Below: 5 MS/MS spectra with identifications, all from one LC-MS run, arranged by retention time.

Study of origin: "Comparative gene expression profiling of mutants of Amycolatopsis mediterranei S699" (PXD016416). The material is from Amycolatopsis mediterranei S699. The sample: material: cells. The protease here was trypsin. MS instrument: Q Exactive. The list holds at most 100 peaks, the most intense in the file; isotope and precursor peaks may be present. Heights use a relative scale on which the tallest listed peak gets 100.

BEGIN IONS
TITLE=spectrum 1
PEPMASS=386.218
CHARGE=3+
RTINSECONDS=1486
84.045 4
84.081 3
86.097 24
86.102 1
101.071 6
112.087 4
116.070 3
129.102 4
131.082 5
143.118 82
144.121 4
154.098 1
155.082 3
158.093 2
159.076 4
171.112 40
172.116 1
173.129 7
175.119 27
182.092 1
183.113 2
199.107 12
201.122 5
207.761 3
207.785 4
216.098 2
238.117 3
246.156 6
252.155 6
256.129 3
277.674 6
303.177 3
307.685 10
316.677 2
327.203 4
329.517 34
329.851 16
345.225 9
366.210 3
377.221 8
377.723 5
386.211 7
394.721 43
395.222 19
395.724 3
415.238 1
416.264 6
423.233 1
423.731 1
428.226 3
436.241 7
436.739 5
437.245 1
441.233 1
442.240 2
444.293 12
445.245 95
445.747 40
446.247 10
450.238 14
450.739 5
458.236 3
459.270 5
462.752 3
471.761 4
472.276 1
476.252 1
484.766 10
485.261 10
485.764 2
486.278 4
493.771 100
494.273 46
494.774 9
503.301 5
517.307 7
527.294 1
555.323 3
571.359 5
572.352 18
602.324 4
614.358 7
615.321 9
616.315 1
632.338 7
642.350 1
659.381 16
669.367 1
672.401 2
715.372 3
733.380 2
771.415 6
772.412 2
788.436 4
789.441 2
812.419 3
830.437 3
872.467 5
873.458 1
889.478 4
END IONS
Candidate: AVPTGVEATRR (prob. 99%)
Modifications: none
Backbone bonds with an ion: 7 of 10
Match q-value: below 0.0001
From protein: Two-component system response regulator (RAM_03910, A0A9R0NRF7)
Location: 58-68
Protein's organism: Amycolatopsis mediterranei
Labelled peaks:
84.045 → immonium E-18
112.087 → immonium R-17
131.082 → int TG-28
143.118 → a2
144.121 → a2 M+1
158.093 → y1-17
159.076 → int TG
171.112 → b2
172.116 → b2 M+1
175.119 → y1
199.107 → int PT
238.117 → int PTG-18
252.155 → y4^2+
256.129 → int PTG
316.677 → y5^2+
329.517 → y9^3+
329.851 → y9^3+ M+1
366.210 → y6^2+
394.721 → y7^2+
395.222 → y7^2+ M+1
395.724 → y7^2+ M+2
415.238 → y3-17
436.241 → y8-18^2+
436.739 → y8-18^2+ M+1
445.245 → y8^2+
445.747 → y8^2+ M+1
446.247 → y8^2+ M+2
458.236 → int EATR
484.766 → y9-18^2+
485.261 → y9-17^2+
485.764 → y9-17^2+ M+1
486.278 → y4-17
493.771 → y9^2+
494.273 → y9^2+ M+1
494.774 → y9^2+ M+2
503.301 → y4
615.321 → y5-17
771.415 → y7-17
772.412 → y7-17 M+1
788.436 → y7
789.441 → y7 M+1
889.478 → y8

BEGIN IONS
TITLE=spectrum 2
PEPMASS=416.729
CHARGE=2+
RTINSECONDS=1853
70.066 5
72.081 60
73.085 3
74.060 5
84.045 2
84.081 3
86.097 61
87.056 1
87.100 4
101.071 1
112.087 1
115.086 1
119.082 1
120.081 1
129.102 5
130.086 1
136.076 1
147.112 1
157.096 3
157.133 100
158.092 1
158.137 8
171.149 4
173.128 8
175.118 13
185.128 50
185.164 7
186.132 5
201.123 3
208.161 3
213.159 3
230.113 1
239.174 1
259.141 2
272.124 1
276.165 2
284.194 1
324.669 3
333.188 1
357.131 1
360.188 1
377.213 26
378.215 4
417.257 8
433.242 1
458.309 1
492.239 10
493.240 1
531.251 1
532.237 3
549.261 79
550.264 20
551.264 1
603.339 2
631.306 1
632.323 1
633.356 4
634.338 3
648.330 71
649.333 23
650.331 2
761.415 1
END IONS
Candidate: ALVGDTTR (prob. 99%)
Modifications: none
Backbone bonds with an ion: 7 of 7
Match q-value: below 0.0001
From protein: Proansamycin X synthase (rifF, O52547)
Location: 197-204
Protein's organism: Amycolatopsis mediterranei
Labelled peaks:
72.081 → immonium V
73.085 → immonium V M+1
74.060 → immonium T
86.097 → immonium L/I
87.100 → immonium L/I M+1
112.087 → immonium R-17
129.102 → int VG-28
157.096 → int VG
157.133 → a2
158.092 → y1-17
158.137 → a2 M+1
175.118 → y1
185.128 → b2
185.164 → int LV-28
186.132 → b2 M+1
213.159 → int LV
259.141 → y2-17
272.124 → int VGD
276.165 → y2
284.194 → b3
324.669 → y6^2+
360.188 → y3-17
377.213 → y3
378.215 → y3 M+1
492.239 → y4
493.240 → y4 M+1
531.251 → y5-18
532.237 → y5-17
549.261 → y5
550.264 → y5 M+1
551.264 → y5 M+2
631.306 → y6-17
648.330 → y6
649.333 → y6 M+1
650.331 → y6 M+2
761.415 → y7

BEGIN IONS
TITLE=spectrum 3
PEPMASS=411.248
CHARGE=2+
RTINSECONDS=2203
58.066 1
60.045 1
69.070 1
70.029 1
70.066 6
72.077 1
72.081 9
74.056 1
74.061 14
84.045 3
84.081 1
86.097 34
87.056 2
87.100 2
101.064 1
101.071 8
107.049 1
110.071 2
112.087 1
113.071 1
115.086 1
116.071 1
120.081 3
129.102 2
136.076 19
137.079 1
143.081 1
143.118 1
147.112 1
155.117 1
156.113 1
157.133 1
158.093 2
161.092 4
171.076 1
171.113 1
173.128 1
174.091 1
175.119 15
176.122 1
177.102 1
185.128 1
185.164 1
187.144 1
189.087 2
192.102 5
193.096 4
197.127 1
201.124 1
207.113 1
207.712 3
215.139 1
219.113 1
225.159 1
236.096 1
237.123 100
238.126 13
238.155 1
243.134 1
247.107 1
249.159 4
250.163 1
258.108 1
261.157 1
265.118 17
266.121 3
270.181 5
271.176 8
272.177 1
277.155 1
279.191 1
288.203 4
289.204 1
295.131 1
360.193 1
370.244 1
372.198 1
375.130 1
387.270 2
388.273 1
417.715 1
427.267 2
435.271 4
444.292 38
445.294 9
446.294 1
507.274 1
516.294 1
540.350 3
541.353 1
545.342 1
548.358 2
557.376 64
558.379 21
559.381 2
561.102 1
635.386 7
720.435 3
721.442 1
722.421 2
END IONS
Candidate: TYLGVIR (prob. 99%)
Modifications: none
Backbone bonds with an ion: 6 of 6
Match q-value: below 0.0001
From protein: thioredoxin-dependent peroxiredoxin (RAM_39565, A0A9R0UD11)
Location: 116-122
Protein's organism: Amycolatopsis mediterranei
Labelled peaks:
72.081 → immonium V
74.061 → a1
86.097 → immonium L/I
87.100 → immonium L/I M+1
112.087 → immonium R-17
136.076 → immonium Y
137.079 → immonium Y M+1
143.118 → int LG-28
158.093 → y1-17
171.113 → int LG
175.119 → y1
176.122 → y1 M+1
237.123 → a2
238.126 → a2 M+1
247.107 → b2-18
249.159 → int YL-28
250.163 → int YL-28 M+1
265.118 → b2
266.121 → b2 M+1
270.181 → int LGV
271.176 → y2-17
272.177 → y2-17 M+1
277.155 → int YL
279.191 → y5^2+
288.203 → y2
289.204 → y2 M+1
360.193 → b3-18
370.244 → y3-17
387.270 → y3
388.273 → y3 M+1
427.267 → y4-17
444.292 → y4
445.294 → y4 M+1
446.294 → y4 M+2
540.350 → y5-17
541.353 → y5-17 M+1
557.376 → y5
558.379 → y5 M+1
559.381 → y5 M+2
720.435 → y6
721.442 → y6 M+1
Likely co-fragmented peptide: TSSLFLR [z=2] - b2 189.087, y3 435.271, y4 548.358, y5 635.386, y6 722.421

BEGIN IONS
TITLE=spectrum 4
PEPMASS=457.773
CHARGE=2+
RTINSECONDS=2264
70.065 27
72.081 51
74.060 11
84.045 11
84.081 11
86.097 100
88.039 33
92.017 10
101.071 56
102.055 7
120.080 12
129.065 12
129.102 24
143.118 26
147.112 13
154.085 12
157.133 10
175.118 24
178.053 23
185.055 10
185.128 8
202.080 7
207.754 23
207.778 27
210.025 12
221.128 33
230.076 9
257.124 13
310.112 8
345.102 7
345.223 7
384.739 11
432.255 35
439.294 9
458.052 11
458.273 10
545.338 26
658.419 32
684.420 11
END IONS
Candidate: GAQLLSGLR (prob. 99%)
Modifications: none
Backbone bonds with an ion: 6 of 8
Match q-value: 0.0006
From protein: alanine--glyoxylate transaminase (RAM_00975, A0A9R0NQC7)
Location: 332-340
Protein's organism: Amycolatopsis mediterranei
Labelled peaks:
84.045 → immonium Q-17
86.097 → immonium L/I
101.071 → a2
129.065 → b2
175.118 → y1
257.124 → b3
345.223 → y3
384.739 → y7-18^2+
432.255 → y4
545.338 → y5
658.419 → y6

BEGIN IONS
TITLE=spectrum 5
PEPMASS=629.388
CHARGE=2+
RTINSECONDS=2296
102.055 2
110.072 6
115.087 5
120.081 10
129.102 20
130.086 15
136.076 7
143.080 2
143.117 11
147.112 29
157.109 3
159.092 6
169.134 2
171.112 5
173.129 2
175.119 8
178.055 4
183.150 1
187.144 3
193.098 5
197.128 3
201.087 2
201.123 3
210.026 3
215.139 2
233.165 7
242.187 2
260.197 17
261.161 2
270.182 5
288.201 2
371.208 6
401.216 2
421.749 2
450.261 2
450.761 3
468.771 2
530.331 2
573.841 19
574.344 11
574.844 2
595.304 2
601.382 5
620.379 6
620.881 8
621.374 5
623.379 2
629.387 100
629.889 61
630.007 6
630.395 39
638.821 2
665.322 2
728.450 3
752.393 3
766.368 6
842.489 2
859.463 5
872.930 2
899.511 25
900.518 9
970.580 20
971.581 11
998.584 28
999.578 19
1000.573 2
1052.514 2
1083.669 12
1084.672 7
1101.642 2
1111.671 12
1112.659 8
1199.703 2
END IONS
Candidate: RPVLYVGGGVIK (prob. 90%)
Modifications: none
Backbone bonds with an ion: 5 of 11
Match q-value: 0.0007
From protein: Acetolactate synthase (RAM_08560, A0A9R0NT73)
Location: 205-216
Protein's organism: Amycolatopsis mediterranei
Labelled peaks:
129.102 → y1-18
130.086 → y1-17
136.076 → immonium Y
147.112 → y1
169.134 → int PV-28
197.128 → int PV
242.187 → y2-18
260.197 → y2
270.182 → int GVI
421.749 → b8^2+
450.261 → b9^2+
530.331 → y6
620.379 → precursor-18^2+
620.881 → precursor-17^2+
629.387 → precursor^2+
629.889 → precursor^2+ M+1
630.395 → precursor^2+ M+2
728.450 → b6
842.489 → b8
899.511 → b9
900.518 → b9 M+1
970.580 → a10
971.581 → a10 M+1
998.584 → b10
1083.669 → a11
1084.672 → a11 M+1
1111.671 → b11